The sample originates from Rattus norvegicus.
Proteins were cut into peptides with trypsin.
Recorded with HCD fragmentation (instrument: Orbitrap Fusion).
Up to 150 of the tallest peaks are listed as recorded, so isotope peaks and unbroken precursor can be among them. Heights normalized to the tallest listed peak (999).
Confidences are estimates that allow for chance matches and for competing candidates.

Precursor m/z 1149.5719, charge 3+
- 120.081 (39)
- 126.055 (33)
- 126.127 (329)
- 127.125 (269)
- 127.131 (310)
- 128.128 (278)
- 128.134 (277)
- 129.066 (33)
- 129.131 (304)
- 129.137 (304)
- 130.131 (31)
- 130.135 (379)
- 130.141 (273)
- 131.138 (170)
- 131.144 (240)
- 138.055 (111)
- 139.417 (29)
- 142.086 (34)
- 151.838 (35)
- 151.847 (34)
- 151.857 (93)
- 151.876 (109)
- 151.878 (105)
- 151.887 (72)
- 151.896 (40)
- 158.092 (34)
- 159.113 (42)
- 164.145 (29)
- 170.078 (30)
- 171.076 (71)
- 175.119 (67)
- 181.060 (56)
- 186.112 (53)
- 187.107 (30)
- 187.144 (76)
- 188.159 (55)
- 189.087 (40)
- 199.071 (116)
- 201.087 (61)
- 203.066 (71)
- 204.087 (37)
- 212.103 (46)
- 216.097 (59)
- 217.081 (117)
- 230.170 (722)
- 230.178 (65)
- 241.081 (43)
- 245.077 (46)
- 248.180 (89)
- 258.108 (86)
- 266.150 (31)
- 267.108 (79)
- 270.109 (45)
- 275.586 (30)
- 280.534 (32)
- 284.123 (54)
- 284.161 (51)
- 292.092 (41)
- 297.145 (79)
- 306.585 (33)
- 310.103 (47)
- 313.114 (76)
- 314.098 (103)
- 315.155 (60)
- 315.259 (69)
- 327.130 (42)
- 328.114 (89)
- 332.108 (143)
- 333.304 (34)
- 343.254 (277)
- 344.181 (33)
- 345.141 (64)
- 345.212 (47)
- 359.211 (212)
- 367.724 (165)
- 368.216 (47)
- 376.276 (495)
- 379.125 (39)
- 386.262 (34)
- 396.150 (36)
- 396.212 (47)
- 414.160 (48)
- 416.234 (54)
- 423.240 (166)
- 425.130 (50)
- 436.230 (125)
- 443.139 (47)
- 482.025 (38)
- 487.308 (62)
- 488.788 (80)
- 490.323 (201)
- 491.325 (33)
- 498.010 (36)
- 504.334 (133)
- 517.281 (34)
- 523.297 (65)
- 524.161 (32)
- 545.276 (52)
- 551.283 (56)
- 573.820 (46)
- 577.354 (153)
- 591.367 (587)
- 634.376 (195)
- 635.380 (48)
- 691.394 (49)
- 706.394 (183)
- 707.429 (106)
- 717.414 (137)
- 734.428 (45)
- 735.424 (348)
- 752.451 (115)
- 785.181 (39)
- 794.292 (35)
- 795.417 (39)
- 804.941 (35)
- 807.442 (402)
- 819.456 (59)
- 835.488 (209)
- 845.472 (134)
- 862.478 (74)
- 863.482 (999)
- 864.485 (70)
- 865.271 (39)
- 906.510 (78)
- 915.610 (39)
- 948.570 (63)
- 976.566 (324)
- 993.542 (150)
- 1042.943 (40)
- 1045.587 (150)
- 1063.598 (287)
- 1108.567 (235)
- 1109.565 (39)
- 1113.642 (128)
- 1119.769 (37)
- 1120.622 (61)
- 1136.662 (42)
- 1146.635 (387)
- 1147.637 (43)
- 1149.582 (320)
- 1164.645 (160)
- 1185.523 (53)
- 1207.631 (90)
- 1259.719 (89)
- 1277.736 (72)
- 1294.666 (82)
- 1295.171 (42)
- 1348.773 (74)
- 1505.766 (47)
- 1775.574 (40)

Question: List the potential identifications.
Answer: [TMT6plex]-LFSGTQISTIAESEDSQESVDSVTDSQK[TMT6plex]
How sure: 0.99

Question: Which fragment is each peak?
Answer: F immonium (120.081) | reporter ion (126.127) | reporter ion (127.125) | reporter ion (127.131) | reporter ion (128.128) | reporter ion (128.134) | reporter ion (129.131) | reporter ion (129.137) | reporter ion (130.131) | reporter ion (130.135) | reporter ion (130.141) | reporter ion (131.138) | reporter ion (131.144) | int SV-CO (159.113) | int ST-H2O (171.076) | int SV (187.107) | int ST (189.087) | int ES-H2O (199.071) | int AE (201.087) | int DS (203.066) | int SQ (216.097) | int ES (217.081) | tag ion (230.170) | int ED (245.077) | int QE (258.108) | int SED-H2O (314.098) | a1 (315.259) | int SQE-H2O (327.130) | int SED (332.108) | b1 (343.254) | int SQE (345.141) | y1 (376.276) | y2-NH3 (487.308) | b2 (490.323) | b2 iso1 (491.325) | y2 (504.334) | b3 (577.354) | y3 (591.367) | b4 (634.376) | b4 iso1 (635.380) | y4 (706.394) | a5 (707.429) | b5-H2O (717.414) | b5 (735.424) | y5 (807.442) | a6 (835.488) | b6-H2O (845.472) | b6 (863.482) | b6 iso1 (864.485) | y6 (906.510) | a7 (948.570) | b7 (976.566) | y7 (993.542) | b8-H2O (1045.587) | b8 (1063.598) | y8 (1108.567) | y8 iso1 (1109.565) | b9-H2O (1146.635) | b9-H2O iso1 (1147.637) | precursor+++ (1149.582) | b9 (1164.645) | y9 (1207.631) | b10-H2O (1259.719) | b10 (1277.736) | y10 (1294.666) | b11 (1348.773)

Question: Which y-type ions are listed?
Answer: y1, y2, y3, y4, y5, y6, y7, y8, y9 and y10.